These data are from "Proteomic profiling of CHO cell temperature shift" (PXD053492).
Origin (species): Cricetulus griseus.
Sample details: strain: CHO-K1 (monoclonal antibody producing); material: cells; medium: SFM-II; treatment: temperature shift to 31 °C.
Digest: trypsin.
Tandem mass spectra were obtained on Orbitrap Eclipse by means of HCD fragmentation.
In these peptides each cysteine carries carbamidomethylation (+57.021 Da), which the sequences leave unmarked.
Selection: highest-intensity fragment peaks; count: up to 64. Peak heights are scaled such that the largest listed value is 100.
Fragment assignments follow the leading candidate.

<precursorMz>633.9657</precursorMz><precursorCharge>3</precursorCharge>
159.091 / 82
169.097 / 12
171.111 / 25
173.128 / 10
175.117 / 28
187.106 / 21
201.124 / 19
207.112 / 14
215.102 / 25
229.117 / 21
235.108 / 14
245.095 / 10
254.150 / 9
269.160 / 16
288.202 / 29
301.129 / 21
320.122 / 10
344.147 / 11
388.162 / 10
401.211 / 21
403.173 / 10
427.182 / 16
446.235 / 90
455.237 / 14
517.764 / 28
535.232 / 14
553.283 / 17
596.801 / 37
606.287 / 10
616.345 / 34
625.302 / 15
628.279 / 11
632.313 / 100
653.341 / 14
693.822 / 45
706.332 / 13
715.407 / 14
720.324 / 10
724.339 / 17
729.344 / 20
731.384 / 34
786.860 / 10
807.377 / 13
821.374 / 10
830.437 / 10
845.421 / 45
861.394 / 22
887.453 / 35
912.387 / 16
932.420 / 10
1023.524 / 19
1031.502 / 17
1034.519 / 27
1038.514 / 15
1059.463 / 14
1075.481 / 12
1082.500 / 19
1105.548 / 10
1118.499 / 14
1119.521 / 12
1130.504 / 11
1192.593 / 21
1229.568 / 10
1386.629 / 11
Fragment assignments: y2 +HL (269.160), y3 +W (455.237), y6 +GPD (724.339), y7 +H (861.394), y9 +DV (1075.481), y12 +PDV (1386.629), y12^2 (693.822), y13^2 +A (729.344), y14^2 +D (786.860), b2 +VD (215.102), y6-H2O (706.332), b8-H2O (807.377), a2 (187.106), int PDVD (427.182), immonium W (159.091)
Top candidate: VDIDAPDVDVHGPDWHL (0.99)
PTMs: none
Elemental formula: C85H122N22O28
Monoisotopic mass: 1898.8799 Da
Cleavages seen: 9 of 16
Species: Cricetulus griseus
Specificity: one end was not made by the enzyme
Stretches of unproven order: V1-D2, P6-V8, D9-V10, G12-D14, H16-L17